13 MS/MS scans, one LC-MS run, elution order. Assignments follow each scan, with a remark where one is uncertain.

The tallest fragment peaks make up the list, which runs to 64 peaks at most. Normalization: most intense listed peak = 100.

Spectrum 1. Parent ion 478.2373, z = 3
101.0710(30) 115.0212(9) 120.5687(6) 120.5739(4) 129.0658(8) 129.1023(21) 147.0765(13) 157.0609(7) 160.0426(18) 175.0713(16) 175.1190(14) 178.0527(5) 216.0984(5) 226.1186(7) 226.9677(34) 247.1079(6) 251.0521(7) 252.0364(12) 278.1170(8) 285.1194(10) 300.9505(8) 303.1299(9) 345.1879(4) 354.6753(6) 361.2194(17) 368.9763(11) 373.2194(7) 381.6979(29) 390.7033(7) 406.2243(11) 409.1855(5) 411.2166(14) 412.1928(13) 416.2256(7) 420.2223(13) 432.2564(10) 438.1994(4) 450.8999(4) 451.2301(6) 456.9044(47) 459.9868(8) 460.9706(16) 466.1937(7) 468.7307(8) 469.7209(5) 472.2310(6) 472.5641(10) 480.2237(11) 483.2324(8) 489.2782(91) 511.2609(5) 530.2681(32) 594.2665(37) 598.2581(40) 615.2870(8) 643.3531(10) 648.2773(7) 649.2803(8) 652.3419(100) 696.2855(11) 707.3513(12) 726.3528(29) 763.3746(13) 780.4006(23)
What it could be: {"[Delta:H(2)C(2)]-RNDADKINAM[Oxidation]SR": "moderate, 80%", "anything else": "very weak, 20%"}
Ion assignments: 175.1190: y1 | 345.1879: y3-CH4SO | 354.6753: b6-H2O²⁺ | 409.1855: y3 | 411.2166: b7-H2O²⁺ | 412.1928: b3 | 416.2256: y4-CH4SO | 420.2223: b7²⁺ | 456.9044: p-CH4SO³⁺ | 468.7307: b8-NH3²⁺ | 472.2310: p-H2O³⁺ | 472.5641: p-NH3³⁺ | 480.2237: y4 | 483.2324: b4 | 511.2609: y9²⁺ | 530.2681: y5-CH4SO | 594.2665: y5 | 598.2581: b5 | 643.3531: y6-CH4SO | 707.3513: y6 | 726.3528: b6

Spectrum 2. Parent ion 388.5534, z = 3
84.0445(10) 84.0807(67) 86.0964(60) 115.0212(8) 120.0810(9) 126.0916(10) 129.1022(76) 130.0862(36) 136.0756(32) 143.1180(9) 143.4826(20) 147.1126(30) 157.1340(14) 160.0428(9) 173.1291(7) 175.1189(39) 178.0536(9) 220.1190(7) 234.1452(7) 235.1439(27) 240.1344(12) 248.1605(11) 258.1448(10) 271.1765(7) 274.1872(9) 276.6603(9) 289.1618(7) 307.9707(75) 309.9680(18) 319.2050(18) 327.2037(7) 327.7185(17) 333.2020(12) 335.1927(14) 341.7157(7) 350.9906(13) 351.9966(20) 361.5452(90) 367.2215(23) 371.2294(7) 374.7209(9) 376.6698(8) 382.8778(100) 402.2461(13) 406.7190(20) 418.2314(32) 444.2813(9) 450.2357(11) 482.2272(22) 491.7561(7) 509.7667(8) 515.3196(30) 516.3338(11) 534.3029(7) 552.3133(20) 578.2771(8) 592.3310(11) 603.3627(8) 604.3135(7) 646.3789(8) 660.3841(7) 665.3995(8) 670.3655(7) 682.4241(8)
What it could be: {"[Acetyl]-KRELIM[Oxidation]STK": "very weak, 25%", "K[Acetyl]RELIM[Oxidation]STK": "very weak, 20%", "anything else": "weak, 55%"}
The peaks do not settle the modification site.
Ion assignments for the leading candidate: 84.0445: imm(E-H2O) | 84.0807: imm(K-NH3) | 86.0964: imm(L/I) | 129.1022: y1-H2O | 130.0862: y1-NH3 | 143.1180: a1 | 147.1126: y1 | 220.1190: b3-NH3²⁺ | 248.1605: y2 | 276.6603: b4-NH3²⁺ | 333.2020: b5-NH3²⁺ | 335.1927: y3 | 341.7157: b5²⁺ | 367.2215: p-CH4SO³⁺ | 382.8778: p-NH3³⁺ | 406.7190: b6-NH3²⁺ | 418.2314: y4-CH4SO | 450.2357: b7-NH3²⁺ | 482.2272: y4 | 552.3133: b4-NH3 | 665.3995: b5-NH3 | 682.4241: b5

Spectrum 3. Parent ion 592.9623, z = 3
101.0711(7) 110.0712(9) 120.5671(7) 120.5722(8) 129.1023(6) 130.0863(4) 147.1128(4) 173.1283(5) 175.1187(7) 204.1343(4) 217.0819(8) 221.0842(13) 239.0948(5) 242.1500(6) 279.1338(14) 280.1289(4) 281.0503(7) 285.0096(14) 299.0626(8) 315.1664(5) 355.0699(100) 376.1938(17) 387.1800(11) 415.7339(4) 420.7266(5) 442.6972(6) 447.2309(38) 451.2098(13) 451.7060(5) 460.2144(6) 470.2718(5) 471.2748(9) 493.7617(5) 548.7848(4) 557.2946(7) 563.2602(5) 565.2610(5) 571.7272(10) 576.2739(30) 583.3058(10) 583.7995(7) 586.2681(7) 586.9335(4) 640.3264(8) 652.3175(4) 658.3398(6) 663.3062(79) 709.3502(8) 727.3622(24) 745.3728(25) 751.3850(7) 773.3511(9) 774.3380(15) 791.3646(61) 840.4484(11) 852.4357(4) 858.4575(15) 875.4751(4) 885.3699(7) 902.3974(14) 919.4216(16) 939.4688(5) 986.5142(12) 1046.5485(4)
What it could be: {"EK[Carbamidomethyl]ELTSLQQSEASNR": "weak, 45%", "E[Carbamidomethyl]KELTSLQQSEASNR": "very weak, 15%", "[Carbamidomethyl]-EKELTSLQQSEASNR": "very weak, 10%", "anything else": "very weak, 30%"}
The peaks do not settle the modification site.
Ion assignments for the leading candidate: 101.0711: imm(Q) | 175.1187: y1 | 217.0819: int SE | 242.1500: int LQ | 280.1289: y5-NH3²⁺ | 315.1664: b2 | 376.1938: y3 | 387.1800: y7-H2O²⁺ | 420.7266: b7-H2O²⁺ | 447.2309: y4 | 451.2098: y8-H2O²⁺ | 451.7060: y8-NH3²⁺ | 460.2144: y8²⁺ | 493.7617: b8²⁺ | 548.7848: b9-H2O²⁺ | 557.2946: b4 | 576.2739: y5 | 640.3264: b5-H2O | 658.3398: b5 | 663.3062: y6 | 727.3622: b6-H2O | 745.3728: b6 | 773.3511: y7-H2O | 774.3380: y7-NH3 | 791.3646: y7 | 840.4484: b7-H2O | 858.4575: b7 | 902.3974: y8-NH3 | 919.4216: y8 | 986.5142: b8

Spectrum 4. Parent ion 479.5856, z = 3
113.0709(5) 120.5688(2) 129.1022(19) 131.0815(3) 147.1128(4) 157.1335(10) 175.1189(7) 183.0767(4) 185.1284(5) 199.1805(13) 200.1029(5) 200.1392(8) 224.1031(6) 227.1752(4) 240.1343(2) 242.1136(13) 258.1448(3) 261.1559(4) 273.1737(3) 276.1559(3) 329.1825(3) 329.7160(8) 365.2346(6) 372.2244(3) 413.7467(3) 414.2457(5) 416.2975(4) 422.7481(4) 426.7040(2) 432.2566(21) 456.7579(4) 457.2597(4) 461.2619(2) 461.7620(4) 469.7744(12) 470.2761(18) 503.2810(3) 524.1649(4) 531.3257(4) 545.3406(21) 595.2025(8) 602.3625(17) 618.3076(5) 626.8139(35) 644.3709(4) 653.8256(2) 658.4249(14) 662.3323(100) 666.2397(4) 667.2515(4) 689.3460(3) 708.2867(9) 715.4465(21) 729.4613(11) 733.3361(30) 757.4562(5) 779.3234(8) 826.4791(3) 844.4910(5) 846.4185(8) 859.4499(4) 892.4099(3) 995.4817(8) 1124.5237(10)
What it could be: {"IAKEC[Trioxidation]DALIREK": "strong, 90%"}
Explained intensity: 61% | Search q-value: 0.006 | Species: Caenorhabditis elegans
Ion assignments: 129.1022: y1-H2O | 147.1128: y1 | 157.1335: a2 | 185.1284: b2 | 199.1805: int LI-CO | 200.1392: int AK | 227.1752: int LI | 258.1448: y2-H2O | 273.1737: y4²⁺ | 276.1559: y2 | 329.1825: int AKE | 329.7160: y5²⁺ | 365.2346: y6²⁺ | 413.7467: y7-H2O²⁺ | 414.2457: y3-H2O | 422.7481: y7²⁺ | 432.2566: y3 | 524.1649: int KEC[Trioxidation]D | 545.3406: y4 | 626.8139: y10²⁺ | 653.8256: y11-NH3²⁺ | 658.4249: y5 | 662.3323: y11²⁺ | 708.2867: b6 | 729.4613: y6 | 779.3234: b7 | 826.4791: y7-H2O | 844.4910: y7 | 892.4099: b8 | 995.4817: y8 | 1124.5237: y9

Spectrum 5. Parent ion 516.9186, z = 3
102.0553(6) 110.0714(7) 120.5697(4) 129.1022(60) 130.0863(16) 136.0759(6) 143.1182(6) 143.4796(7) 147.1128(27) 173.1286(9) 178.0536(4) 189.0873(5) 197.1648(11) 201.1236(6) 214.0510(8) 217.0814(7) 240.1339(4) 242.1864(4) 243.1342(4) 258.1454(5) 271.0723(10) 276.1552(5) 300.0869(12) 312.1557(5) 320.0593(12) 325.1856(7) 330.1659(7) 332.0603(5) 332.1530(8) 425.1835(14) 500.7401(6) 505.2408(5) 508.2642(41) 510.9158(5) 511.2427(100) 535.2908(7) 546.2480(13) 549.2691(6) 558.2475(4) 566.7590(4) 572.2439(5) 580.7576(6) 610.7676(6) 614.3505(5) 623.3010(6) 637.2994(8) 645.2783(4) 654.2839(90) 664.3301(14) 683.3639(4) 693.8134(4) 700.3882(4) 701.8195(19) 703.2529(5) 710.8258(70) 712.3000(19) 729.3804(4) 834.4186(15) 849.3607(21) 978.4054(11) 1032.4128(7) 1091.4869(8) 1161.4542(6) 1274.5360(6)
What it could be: {"KLSELEHM[Dioxidation]C[Carbamidomethyl]LEK": "strong, 90%"}
Explained intensity: 71% | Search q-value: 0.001 | Species: Caenorhabditis elegans
Ion assignments: 102.0553: imm(E) | 110.0714: imm(H) | 129.1022: y1-H2O | 130.0863: y1-NH3 | 147.1128: y1 | 173.1286: int LS-CO | 189.0873: int SE-CO | 201.1236: int LS | 217.0814: int SE | 242.1864: b2 | 243.1342: int EL | 258.1454: y2-H2O | 276.1552: y2 | 312.1557: int LSE-H2O | 330.1659: int LSE | 425.1835: y6²⁺ | 500.7401: b8²⁺ | 510.9158: p-H2O³⁺ | 511.2427: p-NH3³⁺ | 546.2480: y8²⁺ | 549.2691: y4 | 572.2439: b9-NH3²⁺ | 580.7576: b9²⁺ | 610.7676: y9²⁺ | 637.2994: b10²⁺ | 645.2783: y10-H2O²⁺ | 654.2839: y10²⁺ | 683.3639: b6-NH3 | 700.3882: b6 | 701.8195: b11²⁺ | 710.8258: y11²⁺ | 712.3000: y5 | 849.3607: y6 | 978.4054: y7 | 1091.4869: y8

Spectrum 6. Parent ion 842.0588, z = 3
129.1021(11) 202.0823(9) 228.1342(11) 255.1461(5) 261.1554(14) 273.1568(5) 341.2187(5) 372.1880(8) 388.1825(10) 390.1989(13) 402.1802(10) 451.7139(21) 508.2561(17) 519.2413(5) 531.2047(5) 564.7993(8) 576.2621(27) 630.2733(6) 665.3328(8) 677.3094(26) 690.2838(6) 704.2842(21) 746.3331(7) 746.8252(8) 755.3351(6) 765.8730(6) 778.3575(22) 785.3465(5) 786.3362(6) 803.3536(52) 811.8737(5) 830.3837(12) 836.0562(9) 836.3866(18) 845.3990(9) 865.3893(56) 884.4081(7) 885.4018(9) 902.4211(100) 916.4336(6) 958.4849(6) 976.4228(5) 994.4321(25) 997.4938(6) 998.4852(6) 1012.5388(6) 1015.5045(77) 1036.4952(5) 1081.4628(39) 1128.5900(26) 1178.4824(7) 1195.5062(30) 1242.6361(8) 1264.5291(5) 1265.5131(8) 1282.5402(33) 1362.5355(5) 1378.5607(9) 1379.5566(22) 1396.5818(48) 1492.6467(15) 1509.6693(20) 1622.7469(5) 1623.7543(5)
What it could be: {"SK[Carbamidomethyl]DSNDVVILNSNSESTTGEENK": "weak, 50%", "[Carbamidomethyl]-SKDSNDVVILNSNSESTTGEENK": "very weak, 20%", "anything else": "very weak, 30%"}
The peaks do not settle the modification site.
Ion assignments for the leading candidate: 129.1021: y1-H2O | 202.0823: int SN | 228.1342: int LN | 255.1461: b2-H2O | 261.1554: y2 | 273.1568: b2 | 341.2187: int ILN | 372.1880: y3-H2O | 388.1825: b3 | 390.1989: y3 | 402.1802: b7²⁺ | 451.7139: b8²⁺ | 508.2561: b9²⁺ | 519.2413: y4 | 564.7993: b10²⁺ | 576.2621: y5 | 665.3328: b12²⁺ | 677.3094: y6 | 690.2838: y13-NH3²⁺ | 704.2842: b6 | 746.3331: y14-H2O²⁺ | 746.8252: y14-NH3²⁺ | 755.3351: y14²⁺ | 765.8730: b14²⁺ | 778.3575: y7 | 785.3465: b7-H2O | 803.3536: b7 | 811.8737: y15²⁺ | 836.0562: p-H2O³⁺ | 836.3866: p-NH3³⁺ | 865.3893: y8 | 884.4081: b8-H2O | 885.4018: b8-NH3 | 902.4211: b8 | 976.4228: y9-H2O | 994.4321: y9 | 997.4938: b9-H2O | 998.4852: b9-NH3 | 1015.5045: b9 | 1081.4628: y10 | 1128.5900: b10 | 1178.4824: y11-NH3 | 1195.5062: y11 | 1242.6361: b11 | 1264.5291: y12-H2O | 1265.5131: y12-NH3 | 1282.5402: y12 | 1378.5607: y13-H2O | 1379.5566: y13-NH3 | 1396.5818: y13 | 1492.6467: y14-NH3 | 1509.6693: y14 | 1622.7469: y15 | 1623.7543: y15 isotope

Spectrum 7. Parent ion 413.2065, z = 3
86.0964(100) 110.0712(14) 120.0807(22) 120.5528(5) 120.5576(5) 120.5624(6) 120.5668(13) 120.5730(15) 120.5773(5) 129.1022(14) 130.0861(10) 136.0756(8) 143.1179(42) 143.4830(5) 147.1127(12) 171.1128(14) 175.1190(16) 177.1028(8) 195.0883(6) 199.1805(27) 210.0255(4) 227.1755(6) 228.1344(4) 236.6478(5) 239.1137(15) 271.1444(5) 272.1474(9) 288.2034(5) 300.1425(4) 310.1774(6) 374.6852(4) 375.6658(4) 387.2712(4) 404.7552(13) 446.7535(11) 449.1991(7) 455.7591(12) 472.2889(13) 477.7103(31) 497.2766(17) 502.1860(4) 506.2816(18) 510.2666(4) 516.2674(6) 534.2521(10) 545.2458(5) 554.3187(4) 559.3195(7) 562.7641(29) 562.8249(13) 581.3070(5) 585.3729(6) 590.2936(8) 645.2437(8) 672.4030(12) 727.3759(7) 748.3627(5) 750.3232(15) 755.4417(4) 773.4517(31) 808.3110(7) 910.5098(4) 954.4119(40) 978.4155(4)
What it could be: {"IGIGFC[Carbamidomethyl]HE[Methyl]YK": "strong, 90%"}
Explained intensity: 50% | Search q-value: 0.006 | Species: Caenorhabditis elegans
Ion assignments: 86.0964: imm(L/I) | 110.0712: imm(H) | 120.0807: imm(F) | 129.1022: y1-H2O | 130.0861: y1-NH3 | 136.0756: imm(Y) | 143.1179: a2 | 147.1127: y1 | 171.1128: b2 | 228.1344: int GIG | 310.1774: y2 | 375.6658: y5²⁺ | 449.1991: y6²⁺ | 477.7103: y7²⁺ | 502.1860: int GFC[Carbamidomethyl]H | 534.2521: y8²⁺ | 562.7641: y9²⁺ | 590.2936: y4 | 750.3232: y5 | 954.4119: y7

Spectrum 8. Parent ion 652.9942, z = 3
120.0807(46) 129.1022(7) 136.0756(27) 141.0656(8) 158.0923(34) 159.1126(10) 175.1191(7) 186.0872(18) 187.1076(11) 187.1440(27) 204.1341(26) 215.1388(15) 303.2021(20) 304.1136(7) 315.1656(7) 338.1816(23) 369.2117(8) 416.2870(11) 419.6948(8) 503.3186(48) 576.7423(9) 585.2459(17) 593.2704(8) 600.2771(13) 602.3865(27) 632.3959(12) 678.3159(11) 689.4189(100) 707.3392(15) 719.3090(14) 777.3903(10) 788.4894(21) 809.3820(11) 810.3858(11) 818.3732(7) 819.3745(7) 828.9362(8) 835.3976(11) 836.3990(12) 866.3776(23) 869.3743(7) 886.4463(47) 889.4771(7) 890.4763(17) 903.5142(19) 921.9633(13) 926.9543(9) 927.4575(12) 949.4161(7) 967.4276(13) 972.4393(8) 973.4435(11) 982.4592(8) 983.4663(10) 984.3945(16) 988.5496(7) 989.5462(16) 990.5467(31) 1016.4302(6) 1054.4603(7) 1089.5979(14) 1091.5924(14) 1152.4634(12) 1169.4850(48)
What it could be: unknown

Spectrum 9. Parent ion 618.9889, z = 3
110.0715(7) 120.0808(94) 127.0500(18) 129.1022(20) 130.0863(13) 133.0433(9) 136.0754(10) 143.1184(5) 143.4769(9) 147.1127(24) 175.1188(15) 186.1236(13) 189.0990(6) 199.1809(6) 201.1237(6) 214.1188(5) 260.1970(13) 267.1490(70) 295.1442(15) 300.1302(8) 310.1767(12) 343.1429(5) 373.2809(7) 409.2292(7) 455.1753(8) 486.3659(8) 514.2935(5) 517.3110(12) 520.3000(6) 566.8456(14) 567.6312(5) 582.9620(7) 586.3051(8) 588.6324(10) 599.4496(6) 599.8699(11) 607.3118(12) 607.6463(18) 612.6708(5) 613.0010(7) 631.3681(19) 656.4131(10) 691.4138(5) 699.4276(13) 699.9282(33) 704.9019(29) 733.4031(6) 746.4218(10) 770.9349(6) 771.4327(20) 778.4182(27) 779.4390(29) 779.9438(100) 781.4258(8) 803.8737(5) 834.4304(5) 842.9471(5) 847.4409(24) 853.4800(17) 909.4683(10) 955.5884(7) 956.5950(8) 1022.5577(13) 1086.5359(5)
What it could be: {"[Carbamidomethyl]-NQM[Oxidation]FEVGNRLLGIYK": "moderate, 70%", "anything else": "very weak, 30%"}
Ion assignments: 120.0808: imm(F) | 129.1022: y1-H2O | 130.0863: y1-NH3 | 136.0754: imm(Y) | 147.1127: y1 | 300.1302: b2 | 310.1767: y2 | 517.3110: y9²⁺ | 566.8456: y10²⁺ | 631.3681: y11²⁺ | 704.9019: y12²⁺ | 746.4218: y13-CH4SO²⁺ | 778.4182: y13²⁺

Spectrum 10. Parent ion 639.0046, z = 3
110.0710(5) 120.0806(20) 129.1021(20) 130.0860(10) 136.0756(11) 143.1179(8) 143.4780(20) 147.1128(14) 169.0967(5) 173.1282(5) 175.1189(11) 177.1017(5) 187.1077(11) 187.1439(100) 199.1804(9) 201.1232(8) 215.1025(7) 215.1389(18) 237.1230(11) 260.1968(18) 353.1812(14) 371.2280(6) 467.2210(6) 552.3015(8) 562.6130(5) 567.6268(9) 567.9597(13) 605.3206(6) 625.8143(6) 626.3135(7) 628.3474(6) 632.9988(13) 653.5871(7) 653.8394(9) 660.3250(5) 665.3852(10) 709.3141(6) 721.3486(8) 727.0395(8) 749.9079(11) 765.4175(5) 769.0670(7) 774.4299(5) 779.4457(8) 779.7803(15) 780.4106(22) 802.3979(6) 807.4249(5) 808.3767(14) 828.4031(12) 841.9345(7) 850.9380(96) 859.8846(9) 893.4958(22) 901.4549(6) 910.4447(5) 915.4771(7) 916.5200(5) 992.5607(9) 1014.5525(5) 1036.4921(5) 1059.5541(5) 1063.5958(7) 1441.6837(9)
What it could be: {"TISDKDGIAVIDLYELK with a sodium ion in place of a proton (+21.982 Da); the site is not settled": "strong, 90%"}
Species: Caenorhabditis elegans
Ion assignments: 129.1021: y1-H2O | 130.0860: y1-NH3 | 136.0756: imm(Y) | 147.1128: y1 | 173.1282: int IS-CO | 187.1439: a2 | 201.1232: int IS | 215.1389: b2 | 260.1968: y2 | 371.2280: y3-H2O | 552.3015: y4 | 567.6268: y15³⁺ | 567.9597: y15³⁺ isotope | 605.3206: y16³⁺ | 625.8143: b12²⁺ | 626.3135: b12²⁺ isotope | 628.3474: y11²⁺ | 632.9988: p-H2O³⁺ | 660.3250: b6 | 665.3852: y5 | 749.9079: y13²⁺ | 802.3979: y6 | 807.4249: y14²⁺ | 828.4031: b15²⁺ | 841.9345: y15-H2O²⁺ | 850.9380: y15²⁺ | 901.4549: b9 | 915.4771: y7 | 1014.5525: y8

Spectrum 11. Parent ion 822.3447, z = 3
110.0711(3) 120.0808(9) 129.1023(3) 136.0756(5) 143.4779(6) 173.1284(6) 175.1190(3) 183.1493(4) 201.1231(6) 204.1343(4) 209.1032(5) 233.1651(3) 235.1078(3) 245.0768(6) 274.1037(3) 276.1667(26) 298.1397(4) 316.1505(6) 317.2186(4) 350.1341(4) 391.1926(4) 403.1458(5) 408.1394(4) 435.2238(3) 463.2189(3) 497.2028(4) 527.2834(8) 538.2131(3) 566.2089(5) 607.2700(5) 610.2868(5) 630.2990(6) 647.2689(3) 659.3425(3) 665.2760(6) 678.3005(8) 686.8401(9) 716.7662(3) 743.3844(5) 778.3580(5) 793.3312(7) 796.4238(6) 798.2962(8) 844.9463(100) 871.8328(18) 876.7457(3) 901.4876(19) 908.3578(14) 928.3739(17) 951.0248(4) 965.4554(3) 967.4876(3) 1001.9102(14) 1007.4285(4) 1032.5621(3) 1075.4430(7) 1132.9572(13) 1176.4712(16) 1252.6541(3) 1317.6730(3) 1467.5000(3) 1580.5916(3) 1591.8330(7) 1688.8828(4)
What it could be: {"ISDFFLFYC[Carbamidomethyl]DQVDDATDDTR with a sodium ion in place of a proton (+21.982 Da) (unlocalised)": "strong, 90%"}
Species: Caenorhabditis elegans
Ion assignments: 120.0808: imm(F) | 136.0756: imm(Y) | 173.1284: a2 | 175.1190: y1 | 201.1231: b2 | 276.1667: y2 | 298.1397: b3-H2O | 316.1505: b3 | 350.1341: int SDF | 391.1926: y3 | 403.1458: int DDAT | 435.2238: a4 | 463.2189: b4 | 497.2028: int SDFF | 607.2700: y5 | 610.2868: b5 | 678.3005: y6 | 716.7662: y12²⁺ | 793.3312: y7 | 798.2962: y13²⁺ | 871.8328: y14²⁺ | 908.3578: y8 | 928.3739: y15²⁺ | 1001.9102: y16²⁺ | 1007.4285: y9 | 1075.4430: y17²⁺ | 1132.9572: y18²⁺ | 1176.4712: y19²⁺

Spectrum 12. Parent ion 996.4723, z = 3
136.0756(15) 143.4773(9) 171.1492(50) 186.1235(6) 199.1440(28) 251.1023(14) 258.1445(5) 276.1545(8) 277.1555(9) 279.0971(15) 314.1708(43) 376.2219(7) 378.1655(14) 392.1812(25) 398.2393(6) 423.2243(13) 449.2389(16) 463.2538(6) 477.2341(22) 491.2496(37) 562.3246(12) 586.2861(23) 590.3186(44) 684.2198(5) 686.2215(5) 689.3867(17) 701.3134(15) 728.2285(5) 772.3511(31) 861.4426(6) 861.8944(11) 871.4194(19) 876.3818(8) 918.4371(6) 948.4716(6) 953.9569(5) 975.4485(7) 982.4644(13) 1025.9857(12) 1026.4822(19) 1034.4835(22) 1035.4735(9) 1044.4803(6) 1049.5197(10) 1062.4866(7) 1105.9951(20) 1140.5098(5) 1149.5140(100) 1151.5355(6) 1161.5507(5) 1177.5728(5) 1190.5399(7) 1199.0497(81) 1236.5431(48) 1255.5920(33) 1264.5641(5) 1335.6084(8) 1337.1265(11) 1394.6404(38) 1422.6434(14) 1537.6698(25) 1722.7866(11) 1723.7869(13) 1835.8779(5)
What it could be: {"VVDYLVSC[Carbamidomethyl]SGALK[Carboxymethyl]DSVSDYVADYFEK": "weak, 40%", "anything else": "weak, 60%"}
Ion assignments: 136.0756: imm(Y) | 171.1492: a2 | 199.1440: b2 | 251.1023: int DY-CO | 258.1445: y2-H2O | 276.1545: y2 | 277.1555: int YL | 279.0971: int DY | 314.1708: b3 | 376.2219: int YLV | 378.1655: y6-NH3²⁺ | 392.1812: int DYL | 423.2243: y3 | 449.2389: a4 | 463.2538: int YLVS | 477.2341: b4 | 491.2496: int VDYL | 562.3246: a5 | 586.2861: y4 | 590.3186: b5 | 689.3867: b6 | 701.3134: y5 | 772.3511: y6 | 871.4194: y7 | 918.4371: b8-H2O | 1026.4822: y18²⁺ | 1034.4835: y8 | 1062.4866: b10-H2O | 1149.5140: y9 | 1151.5355: b11 | 1190.5399: y21-H2O²⁺ | 1236.5431: y10 | 1335.6084: y11 | 1422.6434: y12 | 1537.6698: y13

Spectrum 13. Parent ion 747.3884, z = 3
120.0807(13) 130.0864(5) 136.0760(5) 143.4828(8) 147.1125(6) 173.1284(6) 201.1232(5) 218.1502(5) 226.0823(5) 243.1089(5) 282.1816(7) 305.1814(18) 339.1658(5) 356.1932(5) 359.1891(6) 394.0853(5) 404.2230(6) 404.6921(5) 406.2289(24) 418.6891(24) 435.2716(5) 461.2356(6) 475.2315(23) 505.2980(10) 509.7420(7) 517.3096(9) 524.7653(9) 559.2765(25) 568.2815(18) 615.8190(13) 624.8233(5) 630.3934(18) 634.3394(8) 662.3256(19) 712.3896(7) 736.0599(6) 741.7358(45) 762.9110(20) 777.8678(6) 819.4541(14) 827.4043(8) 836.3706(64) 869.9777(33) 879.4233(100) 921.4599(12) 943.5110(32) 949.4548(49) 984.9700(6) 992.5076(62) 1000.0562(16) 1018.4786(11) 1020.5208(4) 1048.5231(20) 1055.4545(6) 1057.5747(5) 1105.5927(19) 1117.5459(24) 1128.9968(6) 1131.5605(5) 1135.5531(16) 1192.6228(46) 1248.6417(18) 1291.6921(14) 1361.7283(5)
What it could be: unidentified

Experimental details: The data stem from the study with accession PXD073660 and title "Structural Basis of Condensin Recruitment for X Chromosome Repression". The sample derives from Caenorhabditis elegans. Conditions of this sample: treatment: BS3 cross-linking; dose: 0.5 mM BS3; extract: in-gel trypsin digest of cross-linked bands. Protein cleavage by trypsin. Instrument of acquisition: Orbitrap Ascend.